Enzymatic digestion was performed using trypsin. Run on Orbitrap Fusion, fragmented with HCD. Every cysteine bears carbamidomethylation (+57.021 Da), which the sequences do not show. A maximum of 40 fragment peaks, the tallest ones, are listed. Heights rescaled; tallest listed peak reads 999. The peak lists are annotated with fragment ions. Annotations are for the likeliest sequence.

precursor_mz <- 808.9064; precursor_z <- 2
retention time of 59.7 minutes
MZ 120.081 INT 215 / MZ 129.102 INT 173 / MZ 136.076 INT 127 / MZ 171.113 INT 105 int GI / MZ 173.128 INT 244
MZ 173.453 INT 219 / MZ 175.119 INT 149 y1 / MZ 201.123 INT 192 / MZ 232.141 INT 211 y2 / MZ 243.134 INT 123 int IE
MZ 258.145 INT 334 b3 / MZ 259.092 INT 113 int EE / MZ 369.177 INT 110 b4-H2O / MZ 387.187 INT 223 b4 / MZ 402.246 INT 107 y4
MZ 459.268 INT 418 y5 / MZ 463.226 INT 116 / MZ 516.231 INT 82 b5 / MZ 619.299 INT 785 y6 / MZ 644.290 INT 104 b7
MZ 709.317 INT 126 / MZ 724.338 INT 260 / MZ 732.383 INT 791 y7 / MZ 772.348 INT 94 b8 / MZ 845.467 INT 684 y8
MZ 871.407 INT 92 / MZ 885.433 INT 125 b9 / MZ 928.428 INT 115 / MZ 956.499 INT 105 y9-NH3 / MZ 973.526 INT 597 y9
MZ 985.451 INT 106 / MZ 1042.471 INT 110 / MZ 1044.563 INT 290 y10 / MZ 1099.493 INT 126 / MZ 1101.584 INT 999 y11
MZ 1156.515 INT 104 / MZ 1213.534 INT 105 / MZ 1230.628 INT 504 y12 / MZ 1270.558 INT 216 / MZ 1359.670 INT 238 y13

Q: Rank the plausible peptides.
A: SGIEEGAQLLCGGLGR [very strong]
Probably co-isolated: SIFGGGGGGGFGGFSSGGR/2 at m/z 809.37, with b2 (201.123) | y5 (463.226) | y8 (724.338) | y9 (871.407) | y10 (928.428) | y11 (985.451) | y12 (1042.471) | y13 (1099.493) | y14 (1156.515) | y15 (1213.534) | y16 (1270.558)